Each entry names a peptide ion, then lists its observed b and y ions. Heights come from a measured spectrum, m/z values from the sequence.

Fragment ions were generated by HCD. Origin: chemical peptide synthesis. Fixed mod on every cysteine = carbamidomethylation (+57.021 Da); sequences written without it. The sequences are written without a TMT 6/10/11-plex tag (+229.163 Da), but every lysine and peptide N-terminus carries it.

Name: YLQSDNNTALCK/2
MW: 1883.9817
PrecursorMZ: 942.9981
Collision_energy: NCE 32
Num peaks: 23
376.276 66 y1
393.234 100 b1
506.318 75 b2
536.306 78 y2
634.376 66 b3
649.390 48 y3
690.343 1 y10(2+)
720.428 43 y4
721.408 26 b4
821.475 27 y5
836.435 81 b5
935.518 21 y6
950.478 19 b6
1049.561 69 y7
1064.521 24 b7
1164.588 24 y8
1165.569 27 b8
1236.606 35 b9
1251.620 53 y9
1349.690 30 b10
1379.679 34 y10
1492.763 36 y11
1509.720 12 b11

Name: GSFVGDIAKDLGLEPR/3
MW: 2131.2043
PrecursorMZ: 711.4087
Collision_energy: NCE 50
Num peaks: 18
175.119 59 y1
272.172 100 y2
287.192 15 b1
374.224 26 b2
401.214 1 y3
514.298 2 y4
521.292 32 b3
571.320 4 y5
620.361 12 b4
667.398 1 b9(2+)
677.382 6 b5
684.404 27 y6
724.911 9 b10(2+)
781.453 1 b11(2+)
792.409 57 b6
799.431 2 y7
905.493 5 b7
976.530 5 b8

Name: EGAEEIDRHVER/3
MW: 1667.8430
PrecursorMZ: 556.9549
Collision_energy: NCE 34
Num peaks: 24
175.119 100 y1
270.648 8 y4(2+)
304.162 9 y2
348.699 42 y5(2+)
403.230 22 y3
406.212 1 y6(2+)
416.234 8 b2
462.754 16 y7(2+)
487.271 23 b3
527.275 15 y8(2+)
540.289 30 y4
565.288 20 b8(2+)
591.797 2 y9(2+)
616.314 34 b4
627.315 2 y10(2+)
633.817 19 b9(2+)
655.826 16 y11(2+)
683.352 13 b10(2+)
696.390 4 y5
745.357 35 b5
747.873 33 b11(2+)
858.441 5 b6
973.468 21 b7
1129.569 1 b8

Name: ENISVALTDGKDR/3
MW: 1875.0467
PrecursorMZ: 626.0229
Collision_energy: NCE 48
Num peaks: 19
175.119 88 y1
290.146 7 y2
352.716 39 y4(2+)
359.213 60 b1
410.230 5 y5(2+)
473.256 100 b2
552.814 5 y8(2+)
586.340 47 b3
673.372 67 b4
704.425 31 y4
759.428 5 y12(2+)
772.440 19 b5
819.452 3 y5
843.477 16 b6
920.500 5 y6
1033.584 3 y7
1104.621 4 y8
1203.689 2 y9
1290.721 3 y10

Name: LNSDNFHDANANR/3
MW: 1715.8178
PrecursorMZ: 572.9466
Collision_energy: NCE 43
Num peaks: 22
175.119 46 y1
273.143 1 y5(2+)
289.162 7 y2
343.254 40 b1
360.199 12 y3
399.186 22 y7(2+)
457.297 32 b2
472.720 1 y8(2+)
474.242 16 y4
529.267 4 b7(2+)
544.329 20 b3
545.279 84 y5
586.780 11 b8(2+)
622.299 2 b9(2+)
659.356 100 b4
660.306 74 y6
679.320 1 b10(2+)
773.399 65 b5
797.365 19 y7
920.468 12 b6
944.433 2 y8
1058.476 2 y9

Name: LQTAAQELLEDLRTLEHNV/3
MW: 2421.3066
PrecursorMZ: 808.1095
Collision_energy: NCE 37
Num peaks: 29
118.086 1 y1
232.129 10 y2
343.254 12 b1
369.188 15 y3
471.313 12 b2
491.277 6 y8(2+)
498.231 3 y4
572.361 16 b3
611.315 2 y5
643.398 40 b4
712.362 3 y6
714.435 37 b5
842.493 22 b6
855.983 8 b13(2+)
868.464 3 y7
906.507 11 b14(2+)
963.049 19 b15(2+)
971.536 47 b7
981.548 14 y8
1027.570 100 b16(2+)
1084.620 16 b8
1096.100 11 b17(2+)
1096.575 16 y9
1197.704 3 b9
1225.617 14 y10
1338.701 10 y11
1441.774 11 b11
1451.785 4 y12
1580.828 2 y13

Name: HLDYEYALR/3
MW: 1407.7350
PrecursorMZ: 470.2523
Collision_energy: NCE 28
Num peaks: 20
175.119 13 y1
184.118 5 b1(2+)
240.660 4 b2(2+)
261.655 5 y4(2+)
288.203 9 y2
298.174 100 b3(2+)
359.240 30 y3
367.229 42 b1
379.705 19 b4(2+)
407.708 3 y6(2+)
444.227 29 b5(2+)
480.313 9 b2
522.303 69 y4
525.758 4 b6(2+)
595.340 41 b3
651.346 25 y5
758.403 7 b4
814.409 15 y6
887.446 7 b5
929.436 7 y7

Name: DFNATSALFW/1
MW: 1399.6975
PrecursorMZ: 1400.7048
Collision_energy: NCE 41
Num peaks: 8
205.097 2 y1
345.197 100 b1
492.266 39 b2
606.308 92 b3
677.346 43 b4
778.393 35 b5
865.425 29 b6
936.462 5 b7

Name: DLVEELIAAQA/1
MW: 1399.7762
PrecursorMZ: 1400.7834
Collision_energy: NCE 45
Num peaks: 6
345.197 100 b1
458.281 58 b2
557.350 34 b3
686.392 40 b4
815.435 29 b5
928.519 5 b6

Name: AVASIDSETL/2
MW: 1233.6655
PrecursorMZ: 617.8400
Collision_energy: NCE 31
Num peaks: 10
132.102 14 y1
233.150 85 y2
301.207 8 b1
400.276 19 b2
471.313 28 b3
558.345 66 b4
671.429 42 b5
786.456 100 b6
873.488 42 b7
1002.531 63 b8

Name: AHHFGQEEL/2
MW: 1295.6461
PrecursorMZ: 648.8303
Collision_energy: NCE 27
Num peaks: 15
132.102 3 y1
261.145 2 y2
301.207 4 b1
361.700 8 b4(2+)
390.211 6 b5(2+)
438.266 19 b2
454.240 34 b6(2+)
518.246 3 y4
518.762 57 b7(2+)
575.325 24 b3
583.283 100 b8(2+)
722.394 19 b4
779.415 5 b5
859.394 7 y7
907.474 3 b6